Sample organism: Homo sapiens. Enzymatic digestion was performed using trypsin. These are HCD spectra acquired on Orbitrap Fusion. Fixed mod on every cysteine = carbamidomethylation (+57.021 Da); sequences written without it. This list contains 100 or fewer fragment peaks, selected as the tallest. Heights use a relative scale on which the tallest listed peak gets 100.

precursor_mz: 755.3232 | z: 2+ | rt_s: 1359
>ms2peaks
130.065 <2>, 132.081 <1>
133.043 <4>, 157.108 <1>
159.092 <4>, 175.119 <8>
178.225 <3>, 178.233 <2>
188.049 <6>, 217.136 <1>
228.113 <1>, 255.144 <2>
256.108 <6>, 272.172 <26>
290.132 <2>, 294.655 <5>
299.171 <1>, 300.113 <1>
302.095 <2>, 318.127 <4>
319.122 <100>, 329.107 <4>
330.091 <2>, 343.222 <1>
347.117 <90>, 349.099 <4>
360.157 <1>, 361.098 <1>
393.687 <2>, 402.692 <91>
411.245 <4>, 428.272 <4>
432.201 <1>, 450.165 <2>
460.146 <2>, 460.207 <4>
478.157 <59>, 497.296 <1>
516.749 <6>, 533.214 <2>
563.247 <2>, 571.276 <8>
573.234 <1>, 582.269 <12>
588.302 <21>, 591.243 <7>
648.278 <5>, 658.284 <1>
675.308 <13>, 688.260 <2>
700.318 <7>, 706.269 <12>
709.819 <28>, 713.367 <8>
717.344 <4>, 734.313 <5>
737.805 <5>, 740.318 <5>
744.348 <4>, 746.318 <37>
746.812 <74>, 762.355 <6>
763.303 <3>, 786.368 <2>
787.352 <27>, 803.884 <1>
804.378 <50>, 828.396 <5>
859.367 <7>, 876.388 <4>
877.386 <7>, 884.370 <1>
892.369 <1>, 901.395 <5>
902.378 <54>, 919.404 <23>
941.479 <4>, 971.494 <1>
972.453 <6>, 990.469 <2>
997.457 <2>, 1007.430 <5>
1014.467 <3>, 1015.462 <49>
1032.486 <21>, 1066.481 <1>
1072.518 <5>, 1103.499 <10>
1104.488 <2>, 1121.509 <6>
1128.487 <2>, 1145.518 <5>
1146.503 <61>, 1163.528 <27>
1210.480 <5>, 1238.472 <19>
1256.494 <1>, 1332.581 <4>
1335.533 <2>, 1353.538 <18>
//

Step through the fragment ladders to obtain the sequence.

The precursor at m/z 755.3232 with charge 2+ has a neutral mass of 1508.632 Da.

Start at 19.018 (water plus a proton) and follow the y series from the C-terminus:
y1 175.119: +156.101 = R
y2 272.172: +97.053 = P
y3 428.272: +156.100 = R
y4 588.302: +160.030 = C(+57.02)
y5 717.344: +129.042 = E
y6 804.378: +87.034 = S
y7 919.404: +115.026 = D
y8 1032.486: +113.082 = L/I
y9 1163.528: +131.042 = M
Going from the last y ion to the whole peptide (MH+): 346.11 = perhaps C(+57.02) + W (order unknown)

Reading from the N-terminal end, the b series starts at a proton (1.007):
b2 347.117: +346.110 = perhaps C(+57.02) + W (order unknown)
b3 478.157: +131.040 = M
b4 591.243: +113.086 = L/I
b5 706.269: +115.026 = D
b ion 1238.472: +532.203 = a gap, not read here
b ion 1335.533: +97.061 = P
Step from the last b ion to MH+ less water: 156.10 = R

Combined: [gap 346.110]MLDSECRPR. These steps give only the mass of each gap. Any L could be I.

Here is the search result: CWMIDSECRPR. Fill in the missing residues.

C[Carbamidomethyl]W weighs 346.110, for the gap of 346.110.
The peptide's calculated mass is 1508.632 Da.

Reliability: 0.99
Assigned peaks: y1 (175.119), y2 (272.172), y3 (428.272), y4 (588.302), y5 (717.344), y6 (804.378), y6(2+) (402.692), y7 (919.404), y7(2+) (460.207), y8 (1032.486), y8(2+) (516.749), y9 (1163.528), y9(2+) (582.269), y10(2+) (675.308), b2 (347.117), b3 (478.157), b4 (591.243), b5 (706.269), b9 (1238.472), b10 (1335.533), y1-H2O (157.108), y2-NH3 (255.144), y3-NH3 (411.245), y4-NH3 (571.276), y5-NH3 (700.318), y6-H2O (786.368), y6-NH3 (787.352), y6-H2O(2+) (393.687), y7-H2O (901.395), y7-NH3 (902.378), y8-NH3 (1015.462), y9-H2O (1145.518), y9-NH3 (1146.503), y10-NH3 (1332.581), b2-H2O (329.107), b3-H2O (460.146), b4-H2O (573.234), b5-H2O (688.260), a1 (133.043), a2 (319.122), a3 (450.165), a4 (563.247), a9 (1210.480), precursor-H2O(2+) (746.318), precursor-NH3(2+) (746.812), int. WM-CO (290.132), int. WM (318.127), int. MID (360.157), int. SECR (533.214), imm. W (159.092)